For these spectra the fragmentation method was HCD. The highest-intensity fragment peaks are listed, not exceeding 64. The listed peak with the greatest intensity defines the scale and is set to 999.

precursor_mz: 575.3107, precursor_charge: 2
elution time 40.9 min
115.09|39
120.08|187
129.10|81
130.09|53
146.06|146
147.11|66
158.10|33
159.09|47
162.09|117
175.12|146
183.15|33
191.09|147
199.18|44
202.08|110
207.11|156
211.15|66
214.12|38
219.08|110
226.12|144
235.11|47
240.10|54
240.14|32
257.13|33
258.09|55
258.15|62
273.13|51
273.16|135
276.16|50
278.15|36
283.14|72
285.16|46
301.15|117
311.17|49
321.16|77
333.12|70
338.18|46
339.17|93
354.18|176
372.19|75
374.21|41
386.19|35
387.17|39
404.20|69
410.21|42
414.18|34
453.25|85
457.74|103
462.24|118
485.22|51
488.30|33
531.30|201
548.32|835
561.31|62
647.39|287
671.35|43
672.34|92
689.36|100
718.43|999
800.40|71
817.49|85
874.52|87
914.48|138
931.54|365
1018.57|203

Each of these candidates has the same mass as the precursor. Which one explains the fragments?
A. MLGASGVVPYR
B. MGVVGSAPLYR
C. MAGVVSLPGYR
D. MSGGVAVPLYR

D fits best.

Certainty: very high
Matched peaks:
718.43  y6+
548.32  y4+
931.54  y9+
647.39  y5+
1018.57  y10+
531.30  y4-NH3+
191.09  a2+
175.12  y1+
301.15  int(SGGV)
219.08  b2+
202.08  int(SGG)
874.52  y8+
817.49  y7+
321.16  y2-NH3+
333.12  b4+
211.15  int(PL)
258.09  b3-H2O+
485.22  b6-H2O+
338.18  y2+
285.16  int(GGVA)
374.21  int(PLY)
214.12  int(GGV)
183.15  int(PL-CO)